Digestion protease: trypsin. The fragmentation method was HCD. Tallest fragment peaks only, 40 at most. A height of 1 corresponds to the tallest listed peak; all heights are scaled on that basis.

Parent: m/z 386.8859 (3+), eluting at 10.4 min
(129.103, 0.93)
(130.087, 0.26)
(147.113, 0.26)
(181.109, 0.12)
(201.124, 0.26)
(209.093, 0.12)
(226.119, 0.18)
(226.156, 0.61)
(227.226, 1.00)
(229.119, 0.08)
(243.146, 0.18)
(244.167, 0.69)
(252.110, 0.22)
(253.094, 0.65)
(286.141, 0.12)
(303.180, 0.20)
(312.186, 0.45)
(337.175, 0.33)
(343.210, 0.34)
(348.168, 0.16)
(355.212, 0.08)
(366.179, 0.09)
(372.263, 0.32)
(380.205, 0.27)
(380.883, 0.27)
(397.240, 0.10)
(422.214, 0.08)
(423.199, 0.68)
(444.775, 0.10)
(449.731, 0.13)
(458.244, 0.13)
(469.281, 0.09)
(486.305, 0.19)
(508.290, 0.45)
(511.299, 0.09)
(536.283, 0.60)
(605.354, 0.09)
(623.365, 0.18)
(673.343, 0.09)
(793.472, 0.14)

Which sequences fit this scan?
* HDLGIHNKPK | 99%

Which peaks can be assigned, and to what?
129.10 y1-H2O, 130.09 y1-NH3, 147.11 y1, 201.12 int DL-CO, 226.16 y2-H2O, 229.12 int DL, 243.15 int NK, 244.17 y2, 252.11 int HN, 253.09 b2, 286.14 int DLG, 312.19 y5(2+), 337.18 b6(2+), 348.17 b3-H2O, 366.18 b3, 372.26 y3, 380.21 int HNK, 380.88 prec-H2O(3+), 397.24 y7(2+), 422.21 int GIHN, 423.20 b4, 449.73 b8-NH3(2+), 458.24 b8(2+), 469.28 y4-NH3, 486.31 y4, 508.29 a5, 511.30 y9(2+), 536.28 b5, 623.37 y5, 673.34 b6, 793.47 y7

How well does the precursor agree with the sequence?
Referenced to the computed m/z of 386.8841, the error is +4.6 ppm.

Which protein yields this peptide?
BMS1 ribosome biogenesis factor (bms1, E7F349), residues 1077 to 1086.